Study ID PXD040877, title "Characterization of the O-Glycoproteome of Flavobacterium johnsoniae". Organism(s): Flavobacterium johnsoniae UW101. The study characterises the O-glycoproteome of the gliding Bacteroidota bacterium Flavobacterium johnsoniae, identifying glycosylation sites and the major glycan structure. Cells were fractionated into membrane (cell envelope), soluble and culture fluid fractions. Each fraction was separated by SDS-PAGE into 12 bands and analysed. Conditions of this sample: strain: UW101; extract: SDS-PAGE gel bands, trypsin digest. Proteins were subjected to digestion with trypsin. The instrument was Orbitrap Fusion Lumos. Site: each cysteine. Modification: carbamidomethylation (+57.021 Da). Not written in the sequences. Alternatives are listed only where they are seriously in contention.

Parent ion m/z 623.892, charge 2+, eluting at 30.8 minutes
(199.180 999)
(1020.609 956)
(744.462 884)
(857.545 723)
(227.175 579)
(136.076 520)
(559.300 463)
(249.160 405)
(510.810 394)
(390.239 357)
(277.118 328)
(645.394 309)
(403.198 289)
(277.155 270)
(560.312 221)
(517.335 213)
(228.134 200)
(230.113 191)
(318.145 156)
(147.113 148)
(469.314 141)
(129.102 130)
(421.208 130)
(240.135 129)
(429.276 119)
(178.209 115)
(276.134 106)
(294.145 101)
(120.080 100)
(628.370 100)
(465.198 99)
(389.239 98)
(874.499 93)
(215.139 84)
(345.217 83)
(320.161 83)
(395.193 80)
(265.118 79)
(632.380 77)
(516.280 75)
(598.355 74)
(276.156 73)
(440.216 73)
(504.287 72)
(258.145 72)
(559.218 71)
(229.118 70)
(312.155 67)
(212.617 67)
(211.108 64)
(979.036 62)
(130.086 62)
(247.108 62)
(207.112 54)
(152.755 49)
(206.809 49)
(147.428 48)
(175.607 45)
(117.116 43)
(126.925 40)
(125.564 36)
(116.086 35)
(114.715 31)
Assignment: LLYIVQKIEK
Certainty: 0.99
Monoisotopic mass: 1245.7697 Da
Matched intensity: 65%
Bonds covered: 8 of 9
Protein match: T9SS type A sorting domain-containing protein (Fjoh_3108, A5FF99)
Location: 236-245
Organism: Flavobacterium johnsoniae
Observed mass: 1245.769 Da
Ion assignments: 147.113 is y1, 276.156 is y2, 389.239 is y3, 517.335 is y4, 645.394 is y5, 744.462 is y6, 857.545 is y7, 429.276 is y7(2+), 1020.609 is y8, 510.810 is y8(2+), 227.175 is b2, 390.239 is b3, 129.102 is y1-18, 130.086 is y1-17, 258.145 is y2-18, 628.370 is y5-17, 199.180 is a2, 228.134 is internal VQ, 249.160 is internal LY-28, 277.155 is internal LY, 469.314 is internal IVQK, 136.076 is imm Y